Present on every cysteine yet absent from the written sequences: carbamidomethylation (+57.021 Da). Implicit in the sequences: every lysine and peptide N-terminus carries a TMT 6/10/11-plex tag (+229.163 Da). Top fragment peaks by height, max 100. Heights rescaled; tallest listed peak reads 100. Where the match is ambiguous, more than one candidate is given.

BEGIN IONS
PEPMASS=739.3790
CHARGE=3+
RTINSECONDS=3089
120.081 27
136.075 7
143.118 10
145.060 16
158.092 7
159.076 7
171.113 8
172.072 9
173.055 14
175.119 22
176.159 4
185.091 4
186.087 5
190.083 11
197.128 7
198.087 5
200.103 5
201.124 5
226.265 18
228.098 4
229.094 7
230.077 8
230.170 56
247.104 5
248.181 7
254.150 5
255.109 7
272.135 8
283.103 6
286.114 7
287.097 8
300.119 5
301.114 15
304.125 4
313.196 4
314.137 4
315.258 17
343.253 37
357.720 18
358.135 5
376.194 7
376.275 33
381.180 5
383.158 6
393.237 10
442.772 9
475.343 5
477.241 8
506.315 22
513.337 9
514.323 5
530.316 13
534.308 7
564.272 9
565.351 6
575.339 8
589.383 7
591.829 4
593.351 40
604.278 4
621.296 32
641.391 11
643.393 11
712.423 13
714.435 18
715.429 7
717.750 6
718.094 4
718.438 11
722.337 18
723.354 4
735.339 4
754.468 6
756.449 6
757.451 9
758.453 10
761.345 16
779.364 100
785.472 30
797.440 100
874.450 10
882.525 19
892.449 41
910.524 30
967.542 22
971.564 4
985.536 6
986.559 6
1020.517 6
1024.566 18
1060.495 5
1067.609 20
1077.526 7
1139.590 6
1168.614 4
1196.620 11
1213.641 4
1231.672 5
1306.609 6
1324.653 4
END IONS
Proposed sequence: IYSFGLGGN(deam)GQLGTGSTSNR [secure, 99%]
Modified residues: deamidation on N9 | Formula: C92[13C]4H151N26[15N]O33 | Monoisotopic mass: 2215.1072 Da | Matched intensity: 64% | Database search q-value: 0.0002 | Species: Homo sapiens
Identified fragments: immonium F 120.081 | immonium Y 136.075 | int(GL-CO) 143.118 | int(GS) 145.060 | y1-NH3 158.092 | int(GT) 159.076 | int(GL) 171.113 | int(GN(deam)) 173.055 | y1 175.119 | int(GQ) 186.087 | int(GGN(deam)) 230.077 | cleaved tag 230.170 | y2-NH3 272.135 | int(GGN(deam)G) 287.097 | int(N(deam)GQ) 301.114 | a1 315.258 | b1 343.253 | int(GN(deam)GQ) 358.135 | y3 376.194 | y8-H2O 2+ 381.180 | y4 477.241 | b2 506.315 | y5 564.272 | a3 565.351 | b3-H2O 575.339 | b3 593.351 | y6 621.296 | y7 722.337 | y8-H2O 761.345 | y8 779.364 | b5 797.440 | a6 882.525 | y9 892.449 | b6 910.524 | b7 967.542 | y10 1020.517 | b8 1024.566 | y11-NH3 1060.495 | y11 1077.526 | b9 1139.590 | a10 1168.614 | b10 1196.620 | y14 1306.609

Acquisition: The sample comes from Homo sapiens. Experimental condition: strain: SaOS-2; material: osteosarcoma cells; tmt mix: MST4 overexpression and empty vector control, three replicates each. The protease used was trypsin. Note that the data were acquired on Orbitrap Fusion with HCD fragmentation.